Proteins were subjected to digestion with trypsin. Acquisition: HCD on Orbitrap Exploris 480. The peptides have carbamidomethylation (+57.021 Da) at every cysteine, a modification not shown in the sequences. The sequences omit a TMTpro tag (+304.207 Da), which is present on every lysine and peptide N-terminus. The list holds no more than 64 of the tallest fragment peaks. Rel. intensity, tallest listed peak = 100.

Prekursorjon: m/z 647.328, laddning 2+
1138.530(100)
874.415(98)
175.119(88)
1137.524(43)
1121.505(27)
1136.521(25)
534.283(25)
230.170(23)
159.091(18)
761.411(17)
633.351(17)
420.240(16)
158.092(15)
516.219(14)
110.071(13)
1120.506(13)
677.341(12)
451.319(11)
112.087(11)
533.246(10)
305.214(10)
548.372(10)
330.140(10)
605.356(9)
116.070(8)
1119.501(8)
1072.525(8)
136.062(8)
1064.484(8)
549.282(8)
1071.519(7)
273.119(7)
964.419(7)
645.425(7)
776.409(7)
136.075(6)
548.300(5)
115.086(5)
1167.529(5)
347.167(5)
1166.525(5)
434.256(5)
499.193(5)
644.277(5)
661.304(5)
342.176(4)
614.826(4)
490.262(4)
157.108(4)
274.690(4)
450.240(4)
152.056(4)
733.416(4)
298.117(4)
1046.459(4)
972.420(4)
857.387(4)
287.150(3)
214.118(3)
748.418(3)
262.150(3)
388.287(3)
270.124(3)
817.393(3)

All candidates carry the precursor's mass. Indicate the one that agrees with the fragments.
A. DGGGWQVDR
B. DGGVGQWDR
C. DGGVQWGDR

It's C: DGGVQWGDR. Counting the matched b and y ions gives 5 for A, 7 for B and 10 for C.

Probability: 99%
Peak assignments: 112.087 [immonium R-NH3], 157.108 [y1-H2O], 158.092 [y1-NH3], 159.091 [immonium W], 175.119 [y1], 214.118 [int GGV], 273.119 [y2-NH3], 305.214 [whole tag], 330.140 [y3-NH3], 342.176 [int GGVQ], 347.167 [y3], 420.240 [b1], 516.219 [y4-NH3], 533.246 [y4], 534.283 [b3], 605.356 [a4], 633.351 [b4], 644.277 [y5-NH3], 661.304 [y5], 733.416 [a5], 761.411 [b5], 817.393 [y7], 857.387 [y8-NH3], 874.415 [y8]